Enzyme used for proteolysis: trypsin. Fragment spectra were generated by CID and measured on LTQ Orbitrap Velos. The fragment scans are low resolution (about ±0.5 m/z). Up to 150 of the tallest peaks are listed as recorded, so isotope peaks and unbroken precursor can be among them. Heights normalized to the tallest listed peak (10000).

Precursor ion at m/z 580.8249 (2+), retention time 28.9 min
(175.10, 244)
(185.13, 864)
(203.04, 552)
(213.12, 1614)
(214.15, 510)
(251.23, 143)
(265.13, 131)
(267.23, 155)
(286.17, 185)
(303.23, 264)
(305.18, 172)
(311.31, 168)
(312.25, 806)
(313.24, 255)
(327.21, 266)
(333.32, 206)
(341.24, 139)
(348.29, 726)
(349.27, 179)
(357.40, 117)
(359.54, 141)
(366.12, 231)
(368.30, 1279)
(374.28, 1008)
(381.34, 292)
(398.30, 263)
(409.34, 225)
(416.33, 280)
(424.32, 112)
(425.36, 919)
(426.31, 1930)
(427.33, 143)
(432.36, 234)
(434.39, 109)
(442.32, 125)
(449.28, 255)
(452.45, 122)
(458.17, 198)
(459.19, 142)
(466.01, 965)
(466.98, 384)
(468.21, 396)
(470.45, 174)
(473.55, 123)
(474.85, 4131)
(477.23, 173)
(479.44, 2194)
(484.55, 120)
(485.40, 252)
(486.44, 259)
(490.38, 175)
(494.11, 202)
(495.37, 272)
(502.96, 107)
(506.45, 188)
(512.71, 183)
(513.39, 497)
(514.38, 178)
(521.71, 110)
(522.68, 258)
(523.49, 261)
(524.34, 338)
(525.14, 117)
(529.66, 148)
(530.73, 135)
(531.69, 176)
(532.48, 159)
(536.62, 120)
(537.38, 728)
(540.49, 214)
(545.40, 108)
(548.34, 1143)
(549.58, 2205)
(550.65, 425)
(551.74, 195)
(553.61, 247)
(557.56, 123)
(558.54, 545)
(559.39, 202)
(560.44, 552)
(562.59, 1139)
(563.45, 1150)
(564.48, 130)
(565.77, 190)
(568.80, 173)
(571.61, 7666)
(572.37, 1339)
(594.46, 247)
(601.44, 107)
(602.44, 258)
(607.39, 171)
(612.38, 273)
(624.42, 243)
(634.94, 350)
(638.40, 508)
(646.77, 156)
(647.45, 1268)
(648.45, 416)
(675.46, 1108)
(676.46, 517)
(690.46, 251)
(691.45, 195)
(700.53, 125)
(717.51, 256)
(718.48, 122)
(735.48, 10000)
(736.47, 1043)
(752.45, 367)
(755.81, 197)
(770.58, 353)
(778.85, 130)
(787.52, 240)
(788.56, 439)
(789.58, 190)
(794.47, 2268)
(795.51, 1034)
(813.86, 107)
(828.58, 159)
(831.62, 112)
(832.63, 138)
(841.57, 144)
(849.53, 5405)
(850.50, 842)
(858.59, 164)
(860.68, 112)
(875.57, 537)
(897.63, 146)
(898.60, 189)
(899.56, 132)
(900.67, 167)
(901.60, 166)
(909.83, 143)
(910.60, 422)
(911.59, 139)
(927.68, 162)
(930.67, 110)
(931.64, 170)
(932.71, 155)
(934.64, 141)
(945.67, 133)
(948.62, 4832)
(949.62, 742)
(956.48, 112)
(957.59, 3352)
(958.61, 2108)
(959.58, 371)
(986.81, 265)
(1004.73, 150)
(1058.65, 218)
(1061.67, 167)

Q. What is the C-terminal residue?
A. Arginine, R.

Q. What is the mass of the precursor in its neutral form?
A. Computed: 1159.635 Da. Method: (m/z − 1.00728) × 2.

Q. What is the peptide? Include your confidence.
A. LVVNPTYAQR
Match probability: 0.99
Alternatives: nothing close

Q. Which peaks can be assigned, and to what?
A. 175.10 y1, 303.23 y2, 374.28 y3, 537.38 y4, 638.40 y5, 735.48 y6, 368.30 y6 2+, 849.53 y7, 425.36 y7 2+, 948.62 y8, 474.85 y8 2+, 524.34 y9 2+, 213.12 b2, 312.25 b3, 426.31 b4, 523.49 b5, 624.42 b6, 787.52 b7, 717.51 y6-H2O, 466.01 y8-H2O 2+, 409.34 b4-NH3, 185.13 a2, 398.30 a4, 495.37 a5, 571.61 precursor-H2O 2+, 427.33 b4 M+1, 718.48 y6-H2O M+1, 736.47 y6 M+1, 850.50 y7 M+1, 949.62 y8 M+1